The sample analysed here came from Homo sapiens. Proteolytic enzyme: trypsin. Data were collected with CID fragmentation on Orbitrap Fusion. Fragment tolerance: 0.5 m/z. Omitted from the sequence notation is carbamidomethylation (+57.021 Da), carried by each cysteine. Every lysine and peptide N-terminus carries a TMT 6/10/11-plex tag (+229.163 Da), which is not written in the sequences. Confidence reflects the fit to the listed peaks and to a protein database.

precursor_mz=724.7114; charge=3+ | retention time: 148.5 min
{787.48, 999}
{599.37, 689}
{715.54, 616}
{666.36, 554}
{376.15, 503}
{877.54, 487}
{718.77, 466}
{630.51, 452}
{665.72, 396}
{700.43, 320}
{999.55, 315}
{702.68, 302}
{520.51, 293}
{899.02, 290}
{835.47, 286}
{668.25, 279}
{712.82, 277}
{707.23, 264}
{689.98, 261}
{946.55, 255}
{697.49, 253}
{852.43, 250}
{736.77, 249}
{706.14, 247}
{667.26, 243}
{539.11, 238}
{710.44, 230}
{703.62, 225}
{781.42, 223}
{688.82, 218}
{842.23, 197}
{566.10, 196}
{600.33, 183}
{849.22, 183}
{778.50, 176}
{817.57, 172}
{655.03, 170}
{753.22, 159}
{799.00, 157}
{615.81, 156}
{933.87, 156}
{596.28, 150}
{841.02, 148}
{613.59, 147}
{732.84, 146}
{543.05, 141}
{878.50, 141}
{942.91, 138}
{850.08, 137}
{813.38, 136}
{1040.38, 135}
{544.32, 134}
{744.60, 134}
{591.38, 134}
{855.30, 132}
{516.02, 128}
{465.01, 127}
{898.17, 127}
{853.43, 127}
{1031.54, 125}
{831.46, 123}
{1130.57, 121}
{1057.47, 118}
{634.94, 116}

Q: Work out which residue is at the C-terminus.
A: Arginine, R.

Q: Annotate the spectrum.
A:
ion	m/z
y5	599.37
y5+i	600.33
y6	700.43
p-H2O³⁺	718.77
b11²⁺	736.77
b5 or b12-H2O²⁺	778.50
b12²⁺	787.48
y7	831.46
b6	877.54
b6+i	878.50
y8	946.55
b16²⁺	999.55

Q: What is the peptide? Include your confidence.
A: GNTLYVYGEDMTPTLLR (firm)

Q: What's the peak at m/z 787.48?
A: The annotation at m/z 787.48 is b12²⁺, which stands for the first 12 residues (GNTLYVYGEDMT), charge 2+.

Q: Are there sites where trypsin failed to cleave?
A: No, none.

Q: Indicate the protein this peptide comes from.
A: Negative elongation factor E (NELFE, P18615), residues 261 to 277.